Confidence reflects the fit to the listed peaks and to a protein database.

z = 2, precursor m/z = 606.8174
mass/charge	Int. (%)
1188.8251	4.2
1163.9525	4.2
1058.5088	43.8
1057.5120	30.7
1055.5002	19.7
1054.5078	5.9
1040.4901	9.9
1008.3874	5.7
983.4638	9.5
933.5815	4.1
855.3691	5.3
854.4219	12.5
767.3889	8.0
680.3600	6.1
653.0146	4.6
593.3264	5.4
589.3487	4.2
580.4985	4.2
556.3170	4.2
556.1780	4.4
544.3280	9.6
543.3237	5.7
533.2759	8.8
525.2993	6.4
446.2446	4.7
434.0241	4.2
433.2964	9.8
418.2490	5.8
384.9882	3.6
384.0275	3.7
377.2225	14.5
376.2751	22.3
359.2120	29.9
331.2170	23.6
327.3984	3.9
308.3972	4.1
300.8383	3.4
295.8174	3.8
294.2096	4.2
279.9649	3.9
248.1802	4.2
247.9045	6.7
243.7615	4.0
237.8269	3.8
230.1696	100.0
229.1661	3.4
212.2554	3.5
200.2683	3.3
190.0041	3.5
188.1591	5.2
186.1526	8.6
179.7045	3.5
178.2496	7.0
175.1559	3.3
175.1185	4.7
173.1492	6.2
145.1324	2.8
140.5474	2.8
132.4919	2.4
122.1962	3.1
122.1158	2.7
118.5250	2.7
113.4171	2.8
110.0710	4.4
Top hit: (tmt)-ESSSC(cam)GK(tmt)
Reliability: high, 99%
Modified residues: a TMT 6/10/11-plex tag on the N-terminus, carbamidomethylation on C5 and a TMT 6/10/11-plex tag on K7
Formula: C43[13C]8H87N11[15N]2O18S
Monoisotopic mass: 1211.6222 Da
Intensity explained: 42%
Bonds covered: 6 of 6
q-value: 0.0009
Source protein: mRNA cap guanine-N(7) methyltransferase (RNMT, O43148)
Neutral mass: 1211.620 Da
Residues whose order the peaks leave open: none
Fragment assignments: 230.1696: whole tag, 331.2170: a1+, 359.2120: b1+, 376.2751: y1+, 418.2490: a2+, 433.2964: y2+, 446.2446: b2+, 533.2759: b3+, 593.3264: y3+, 680.3600: y4+, 767.3889: y5+, 854.4219: y6+

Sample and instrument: Species in the dataset: Homo sapiens and Bos taurus. Sample details: strain: MM.1S; material: cells. Proteolytic enzyme: trypsin. These are HCD spectra acquired on Orbitrap Fusion Lumos.